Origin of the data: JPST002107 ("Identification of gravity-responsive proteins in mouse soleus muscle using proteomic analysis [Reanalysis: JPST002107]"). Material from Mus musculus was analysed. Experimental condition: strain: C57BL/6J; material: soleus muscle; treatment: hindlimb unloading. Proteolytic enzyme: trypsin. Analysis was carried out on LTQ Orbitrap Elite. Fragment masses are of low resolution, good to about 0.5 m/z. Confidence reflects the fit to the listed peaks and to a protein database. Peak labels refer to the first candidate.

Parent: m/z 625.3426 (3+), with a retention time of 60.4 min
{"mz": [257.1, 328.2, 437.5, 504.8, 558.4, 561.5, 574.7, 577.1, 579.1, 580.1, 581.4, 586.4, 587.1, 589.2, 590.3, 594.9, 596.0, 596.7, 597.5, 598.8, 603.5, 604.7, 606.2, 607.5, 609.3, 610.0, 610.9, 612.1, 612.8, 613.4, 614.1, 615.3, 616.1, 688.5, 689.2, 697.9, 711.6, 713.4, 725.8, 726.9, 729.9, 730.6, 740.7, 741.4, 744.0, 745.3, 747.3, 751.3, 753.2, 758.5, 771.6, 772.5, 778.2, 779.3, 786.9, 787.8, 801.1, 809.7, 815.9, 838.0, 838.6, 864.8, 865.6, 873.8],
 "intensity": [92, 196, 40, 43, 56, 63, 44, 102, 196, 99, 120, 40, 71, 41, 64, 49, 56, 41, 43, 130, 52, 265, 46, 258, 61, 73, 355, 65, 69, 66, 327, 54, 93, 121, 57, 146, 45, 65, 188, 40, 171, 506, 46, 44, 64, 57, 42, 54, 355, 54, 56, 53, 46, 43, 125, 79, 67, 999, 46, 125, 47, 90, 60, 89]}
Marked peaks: b2 at 257.1; y11^2 at 688.5; y6 at 745.3; y12^2 at 753.2; b13^2 at 786.9; y13^2 at 809.7; b14^2 or y14-H2O^2 at 864.8; y14^2 or y7 at 873.8
Proposed peptide: (cam)-AQLEFNQIKAEIERK
Confidence in the match: 35%